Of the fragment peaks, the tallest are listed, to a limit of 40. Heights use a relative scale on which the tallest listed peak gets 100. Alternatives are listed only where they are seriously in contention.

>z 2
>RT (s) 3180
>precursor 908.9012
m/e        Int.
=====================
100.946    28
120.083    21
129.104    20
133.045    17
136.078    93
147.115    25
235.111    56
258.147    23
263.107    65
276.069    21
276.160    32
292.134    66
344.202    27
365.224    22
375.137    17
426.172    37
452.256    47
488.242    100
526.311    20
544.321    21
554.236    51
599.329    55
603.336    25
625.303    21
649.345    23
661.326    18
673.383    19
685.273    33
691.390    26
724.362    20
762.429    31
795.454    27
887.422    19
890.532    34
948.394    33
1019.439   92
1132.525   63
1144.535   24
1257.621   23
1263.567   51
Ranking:
* DFYQMIAC[+57.0215]YHPDEK (confident)
Explained intensity: 62%
Bond coverage: 10 of 13
Observed mass: 1815.788 Da
Labelled peaks:
147.115 → y1
276.160 → y2
488.242 → y4
625.303 → y5
948.394 → y7
1019.439 → y8
1132.525 → y9
1263.567 → y10
263.107 → b2
426.172 → b3
554.236 → b4
685.273 → b5
129.104 → y1-H2O
258.147 → y2-H2O
235.111 → a2
292.134 → int(YQ)
120.083 → Imm-F
133.045 → Imm-C(cam)
136.078 → Imm-Y
Probably co-isolated: LAC[+57.0215]DVLEQYGIDYEK, 2+, precursor 908.44. Ions: y6 724.362, y7 887.422, y9 1144.535, y10 1257.621

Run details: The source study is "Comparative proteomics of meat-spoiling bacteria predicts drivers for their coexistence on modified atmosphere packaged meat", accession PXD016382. Conditions of this sample: material: bacterial cells; medium: meat simulation medium; time: exponential growth phase. Proteolytic enzyme: trypsin. Tandem mass spectra were obtained on Q Exactive HF-X by means of HCD fragmentation.